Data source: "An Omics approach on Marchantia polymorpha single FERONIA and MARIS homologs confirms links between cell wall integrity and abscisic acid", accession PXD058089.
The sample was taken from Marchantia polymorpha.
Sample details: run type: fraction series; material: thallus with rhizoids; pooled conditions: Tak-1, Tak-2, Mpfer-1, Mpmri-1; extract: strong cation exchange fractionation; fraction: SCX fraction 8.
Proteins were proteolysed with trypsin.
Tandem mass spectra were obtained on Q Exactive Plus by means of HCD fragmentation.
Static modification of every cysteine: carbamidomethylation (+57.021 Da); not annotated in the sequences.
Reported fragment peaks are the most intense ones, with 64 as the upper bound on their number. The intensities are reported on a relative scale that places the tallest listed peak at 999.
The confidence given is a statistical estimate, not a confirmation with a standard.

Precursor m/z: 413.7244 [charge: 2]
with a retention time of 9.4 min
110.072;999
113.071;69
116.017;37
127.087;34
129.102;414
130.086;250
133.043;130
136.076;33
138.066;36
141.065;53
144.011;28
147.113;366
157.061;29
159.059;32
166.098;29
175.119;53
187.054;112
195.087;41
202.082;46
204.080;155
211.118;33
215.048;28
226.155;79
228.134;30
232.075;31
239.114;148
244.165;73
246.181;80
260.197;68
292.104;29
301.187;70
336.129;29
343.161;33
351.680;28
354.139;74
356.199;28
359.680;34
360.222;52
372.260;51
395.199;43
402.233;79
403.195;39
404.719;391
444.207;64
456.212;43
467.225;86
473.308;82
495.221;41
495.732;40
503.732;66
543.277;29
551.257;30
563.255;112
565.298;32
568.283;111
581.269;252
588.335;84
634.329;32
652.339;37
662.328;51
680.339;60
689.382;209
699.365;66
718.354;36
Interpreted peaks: 147.113 (y1 +K), 246.181 (y2 +V), 360.222 (y3 +N), 473.308 (y4 +L), 588.335 (y5 +D), 689.382 (y6 +T), 239.114 (b2 +HT), 354.139 (b3 +D), 467.225 (b4 +L), 581.269 (b5 +N), 680.339 (b6 +V), 129.102 (y1-H2O), 130.086 (y1-NH3), 336.129 (b3-H2O), 563.255 (b5-H2O), 662.328 (b6-H2O), 211.118 (a2), 652.339 (a6), 404.719 (precursor-H2O^2), 228.134 (internal LN), 343.161 (internal DLN), 444.207 (internal TDLN), 110.072 (imm H)
Interpretation: HTDLNVK
Estimated probability: 99%
Molecular formula: C35H59N11O12
Monoisotopic mass: 825.4345 Da
Precursor error: -0.3 ppm
Explained intensity: 65%
Bonds covered: 6 of 6
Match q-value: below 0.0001
Neutral mass: 825.434 Da